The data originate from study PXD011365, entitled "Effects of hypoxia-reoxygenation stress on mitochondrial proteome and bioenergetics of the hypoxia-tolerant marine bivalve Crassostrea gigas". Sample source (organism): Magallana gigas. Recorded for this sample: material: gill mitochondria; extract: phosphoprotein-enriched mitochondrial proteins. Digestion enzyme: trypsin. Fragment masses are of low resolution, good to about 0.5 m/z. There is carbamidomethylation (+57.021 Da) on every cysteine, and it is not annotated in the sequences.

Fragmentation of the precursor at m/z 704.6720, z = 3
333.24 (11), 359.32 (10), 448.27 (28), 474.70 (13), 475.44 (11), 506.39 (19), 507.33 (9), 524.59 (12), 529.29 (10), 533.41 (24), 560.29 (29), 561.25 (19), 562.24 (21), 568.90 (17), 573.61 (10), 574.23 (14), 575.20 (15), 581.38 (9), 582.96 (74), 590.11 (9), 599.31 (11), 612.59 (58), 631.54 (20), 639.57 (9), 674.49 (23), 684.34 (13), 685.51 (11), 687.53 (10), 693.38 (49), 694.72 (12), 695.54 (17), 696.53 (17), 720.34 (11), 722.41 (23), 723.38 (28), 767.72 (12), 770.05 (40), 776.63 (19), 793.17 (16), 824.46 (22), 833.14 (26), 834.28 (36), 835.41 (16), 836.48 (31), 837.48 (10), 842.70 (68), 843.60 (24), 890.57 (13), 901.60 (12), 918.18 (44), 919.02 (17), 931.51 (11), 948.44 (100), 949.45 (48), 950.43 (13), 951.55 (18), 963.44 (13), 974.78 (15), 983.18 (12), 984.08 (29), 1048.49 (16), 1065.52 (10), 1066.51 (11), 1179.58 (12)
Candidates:
#1 SVLHNDGLDNVNCLIDGEK	high, 99%
Theoretical neutral mass: 2110.9953 Da | Mass error: -0.5 ppm | Matched intensity: 40% | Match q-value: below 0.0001 | Stretches of unproven order: S1-V2, L3-G7, G17-K19
Fragment matches: y3 = 333.24; y4 = 448.27; y6 = 674.49; y7 = 834.28; y8 = 948.44; y10(2+) = 581.38; y12(2+) = 695.54; y17(2+) = 963.44; b7 = 723.38; b8 = 836.48; b9 = 951.55; b10 = 1065.52; b11(2+) = 582.96; b14(2+) = 776.63; b15(2+) = 833.14; b16(2+) = 890.57; b10(2+) or b5-H2O = 533.41; y7 M+1 = 835.41; b8 M+1 = 837.48; y8 M+1 = 949.45